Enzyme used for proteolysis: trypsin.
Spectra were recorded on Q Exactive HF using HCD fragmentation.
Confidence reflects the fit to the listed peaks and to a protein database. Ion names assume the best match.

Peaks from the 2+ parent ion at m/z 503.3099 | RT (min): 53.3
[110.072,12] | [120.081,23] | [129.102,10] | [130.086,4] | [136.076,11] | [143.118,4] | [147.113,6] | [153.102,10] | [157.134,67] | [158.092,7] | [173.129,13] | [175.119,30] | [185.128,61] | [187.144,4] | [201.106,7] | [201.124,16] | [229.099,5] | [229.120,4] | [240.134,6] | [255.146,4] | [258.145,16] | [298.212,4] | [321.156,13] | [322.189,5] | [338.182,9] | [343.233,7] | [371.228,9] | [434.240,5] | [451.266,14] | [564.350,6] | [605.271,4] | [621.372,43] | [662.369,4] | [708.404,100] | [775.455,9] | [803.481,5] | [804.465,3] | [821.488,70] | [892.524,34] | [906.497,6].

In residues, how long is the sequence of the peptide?
Peptide length = 9 residues.

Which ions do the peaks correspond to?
[(175.119, "y1"), (338.182, "y2"), (451.266, "y3"), (564.350, "y4"), (621.372, "y5"), (708.404, "y6"), (821.488, "y7"), (892.524, "y8"), (185.128, "b2"), (298.212, "b3"), (158.092, "y1-NH3"), (321.156, "y2-NH3"), (434.240, "y3-NH3"), (803.481, "y7-H2O"), (804.465, "y7-NH3"), (157.134, "a2"), (173.129, "int. LS-CO"), (201.124, "int. LS"), (240.134, "int. LSG-H2O"), (258.145, "int. LSG"), (371.228, "int. LSGL"), (136.076, "immonium Y")]

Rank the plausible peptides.
LALSGLIYR
How sure: 0.99
Competing matches: none

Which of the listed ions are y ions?
y1, y2, y3, y4, y5, y6, y7 and y8.

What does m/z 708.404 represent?
The peak at m/z 708.404 belongs to y6, i.e. the last 6 residues (SGLIYR), charge 1+.

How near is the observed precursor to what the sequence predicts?
Against the calculated m/z of 503.3082, the error is +3.4 ppm.